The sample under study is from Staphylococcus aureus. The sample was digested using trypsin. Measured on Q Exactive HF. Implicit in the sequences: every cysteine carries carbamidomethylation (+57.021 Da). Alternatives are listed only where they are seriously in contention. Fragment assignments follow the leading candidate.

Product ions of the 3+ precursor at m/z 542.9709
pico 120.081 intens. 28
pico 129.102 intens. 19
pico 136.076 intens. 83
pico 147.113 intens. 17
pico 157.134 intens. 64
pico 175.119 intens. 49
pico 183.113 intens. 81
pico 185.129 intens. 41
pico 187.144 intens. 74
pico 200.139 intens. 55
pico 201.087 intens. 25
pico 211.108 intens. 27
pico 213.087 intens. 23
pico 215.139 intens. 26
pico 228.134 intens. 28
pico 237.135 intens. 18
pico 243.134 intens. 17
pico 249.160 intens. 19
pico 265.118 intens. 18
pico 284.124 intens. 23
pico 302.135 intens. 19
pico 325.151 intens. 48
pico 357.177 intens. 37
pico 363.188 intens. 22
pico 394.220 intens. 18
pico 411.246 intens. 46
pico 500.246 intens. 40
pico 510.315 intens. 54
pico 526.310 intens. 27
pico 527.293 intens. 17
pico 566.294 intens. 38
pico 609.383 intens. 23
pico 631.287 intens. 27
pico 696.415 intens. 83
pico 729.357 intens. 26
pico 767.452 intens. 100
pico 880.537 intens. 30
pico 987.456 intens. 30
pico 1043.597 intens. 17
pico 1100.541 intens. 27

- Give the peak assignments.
  175.119: y1 +R; 411.246: y3 +HV; 510.315: y4 +V; 609.383: y5 +V; 696.415: y6 +S; 767.452: y7 +A; 880.537: y8 +L; 1043.597: y9 +Y; 228.134: b2 +QV; 394.220: y3-NH3; 211.108: b2-NH3; 325.151: b3-NH3; 566.294: b5-H2O; 729.357: b6-H2O; 200.139: a2; 157.134: int(LA-CO); 185.129: int(LA); 215.139: int(LE-CO); 237.135: int(VH); 243.134: int(LE); 357.177: int(NLE); 136.076: imm(Y)

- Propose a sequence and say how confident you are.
  QVNLEYLASVVHVR
Conf.: very strong
Runners-up: n/a